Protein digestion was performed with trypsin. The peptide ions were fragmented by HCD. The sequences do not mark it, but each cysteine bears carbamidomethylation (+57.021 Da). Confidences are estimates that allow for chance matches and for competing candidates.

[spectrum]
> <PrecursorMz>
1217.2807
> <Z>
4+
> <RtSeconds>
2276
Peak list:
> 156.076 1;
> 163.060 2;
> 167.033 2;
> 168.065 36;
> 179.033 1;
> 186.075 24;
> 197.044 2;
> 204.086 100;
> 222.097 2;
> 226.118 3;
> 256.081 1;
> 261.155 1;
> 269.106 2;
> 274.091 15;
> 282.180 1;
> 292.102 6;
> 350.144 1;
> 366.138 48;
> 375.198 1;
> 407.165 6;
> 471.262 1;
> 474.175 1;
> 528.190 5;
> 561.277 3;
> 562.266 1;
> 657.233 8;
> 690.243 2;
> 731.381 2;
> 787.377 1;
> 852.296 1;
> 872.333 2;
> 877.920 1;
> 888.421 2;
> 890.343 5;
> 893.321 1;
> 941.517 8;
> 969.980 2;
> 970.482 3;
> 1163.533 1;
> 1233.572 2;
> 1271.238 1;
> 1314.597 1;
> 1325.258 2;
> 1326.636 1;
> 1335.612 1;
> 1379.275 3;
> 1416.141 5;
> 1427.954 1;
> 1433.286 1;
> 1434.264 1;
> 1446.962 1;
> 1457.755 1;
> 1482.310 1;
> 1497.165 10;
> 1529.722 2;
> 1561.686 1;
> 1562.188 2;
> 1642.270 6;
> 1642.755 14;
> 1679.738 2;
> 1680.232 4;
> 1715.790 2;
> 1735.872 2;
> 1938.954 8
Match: unknown
Neutral mass: 4865.094 Da